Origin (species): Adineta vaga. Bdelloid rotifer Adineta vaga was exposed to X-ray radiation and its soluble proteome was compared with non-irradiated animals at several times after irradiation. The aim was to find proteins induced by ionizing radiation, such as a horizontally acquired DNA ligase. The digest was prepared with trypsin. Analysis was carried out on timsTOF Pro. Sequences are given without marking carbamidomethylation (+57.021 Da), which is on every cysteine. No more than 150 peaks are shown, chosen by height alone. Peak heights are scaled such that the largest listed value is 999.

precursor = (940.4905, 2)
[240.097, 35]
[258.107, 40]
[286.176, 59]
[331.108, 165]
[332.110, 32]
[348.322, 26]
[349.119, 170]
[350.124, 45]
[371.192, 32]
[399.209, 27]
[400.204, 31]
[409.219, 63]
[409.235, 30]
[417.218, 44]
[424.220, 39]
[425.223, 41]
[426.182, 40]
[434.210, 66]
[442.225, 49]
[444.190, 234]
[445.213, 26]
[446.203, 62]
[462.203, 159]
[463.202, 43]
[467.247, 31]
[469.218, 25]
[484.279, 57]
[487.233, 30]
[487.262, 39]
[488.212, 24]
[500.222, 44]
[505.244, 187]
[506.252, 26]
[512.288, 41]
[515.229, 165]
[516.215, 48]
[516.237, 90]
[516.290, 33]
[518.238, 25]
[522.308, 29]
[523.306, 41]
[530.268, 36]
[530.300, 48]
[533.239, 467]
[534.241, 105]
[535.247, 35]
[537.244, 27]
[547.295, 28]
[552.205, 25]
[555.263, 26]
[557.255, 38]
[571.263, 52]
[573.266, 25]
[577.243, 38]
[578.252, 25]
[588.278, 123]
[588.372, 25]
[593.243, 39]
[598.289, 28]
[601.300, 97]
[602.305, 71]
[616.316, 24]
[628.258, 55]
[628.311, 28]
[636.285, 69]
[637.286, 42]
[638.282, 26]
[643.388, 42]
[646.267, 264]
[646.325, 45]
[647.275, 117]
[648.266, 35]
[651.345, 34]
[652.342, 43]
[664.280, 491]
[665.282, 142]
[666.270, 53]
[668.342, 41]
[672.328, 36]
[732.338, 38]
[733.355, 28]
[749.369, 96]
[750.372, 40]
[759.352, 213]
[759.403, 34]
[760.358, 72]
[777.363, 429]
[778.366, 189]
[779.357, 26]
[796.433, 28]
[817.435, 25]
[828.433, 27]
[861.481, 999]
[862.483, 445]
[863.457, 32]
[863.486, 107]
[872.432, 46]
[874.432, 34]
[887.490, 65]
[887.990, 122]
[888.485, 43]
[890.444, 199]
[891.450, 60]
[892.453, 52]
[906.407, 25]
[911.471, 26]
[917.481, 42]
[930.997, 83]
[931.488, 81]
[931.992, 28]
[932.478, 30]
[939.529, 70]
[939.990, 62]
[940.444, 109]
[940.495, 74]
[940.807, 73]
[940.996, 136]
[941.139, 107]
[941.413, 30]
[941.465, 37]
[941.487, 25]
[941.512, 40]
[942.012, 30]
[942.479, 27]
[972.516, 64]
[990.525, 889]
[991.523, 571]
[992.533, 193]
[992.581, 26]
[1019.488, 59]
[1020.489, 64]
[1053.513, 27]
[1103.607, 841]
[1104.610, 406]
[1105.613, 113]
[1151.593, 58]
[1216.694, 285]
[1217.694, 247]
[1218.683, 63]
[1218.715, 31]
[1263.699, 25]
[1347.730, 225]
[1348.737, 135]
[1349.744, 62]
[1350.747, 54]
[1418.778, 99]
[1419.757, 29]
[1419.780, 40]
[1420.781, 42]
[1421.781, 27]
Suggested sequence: SCTLAMLIEPIELYAR
Assignment confidence: high, 99%
Competing matches: n/a
Modifications: only the fixed ones
Theoretical neutral mass: 1878.9583 Da
Intensity explained: 73%
Backbone bonds with an ion: 10 of 15
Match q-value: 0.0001
Source protein: Annexin (EDS130_LOCUS1472, A0A813N9X7)
Residues: 123-138
Measured neutral mass: 1878.966 Da
Labelled peaks: {"409.219": "y3", "522.308": "y4", "651.345": "y5", "861.481": "y7", "990.525": "y8", "1103.607": "y9", "1216.694": "y10", "1347.730": "y11", "1418.778": "y12", "349.119": "b3", "462.203": "b4", "533.239": "b5", "664.280": "b6", "777.363": "b7", "890.444": "b8", "1019.488": "b9", "972.516": "y8-H2O", "331.108": "b3-H2O", "444.190": "b4-H2O", "515.229": "b5-H2O", "646.267": "b6-H2O", "759.352": "b7-H2O", "872.432": "b8-H2O", "434.210": "a4", "505.244": "a5", "636.285": "a6", "749.369": "a7", "286.176": "internal-TLA", "417.218": "internal-TLAM", "487.262": "internal-MLIE", "332.110": "b3-H2O 13C", "350.124": "b3 13C", "463.202": "b4 13C", "506.252": "a5 13C", "516.237": "b5-H2O 13C", "534.241": "b5 13C", "535.247": "b5 13C2", "637.286": "a6 13C", "647.275": "b6-H2O 13C", "665.282": "b6 13C", "750.372": "a7 13C", "760.358": "b7-H2O 13C", "778.366": "b7 13C", "862.483": "y7 13C", "863.486": "y7 13C2", "891.450": "b8 13C", "892.453": "b8 13C2", "991.523": "y8 13C", "992.533": "y8 13C2", "1020.489": "b9 13C", "1104.610": "y9 13C", "1105.613": "y9 13C2", "1217.694": "y10 13C", "1348.737": "y11 13C", "1349.744": "y11 13C2", "1350.747": "y11 13C3", "1419.780": "y12 13C", "1420.781": "y12 13C2", "1421.781": "y12 13C3"}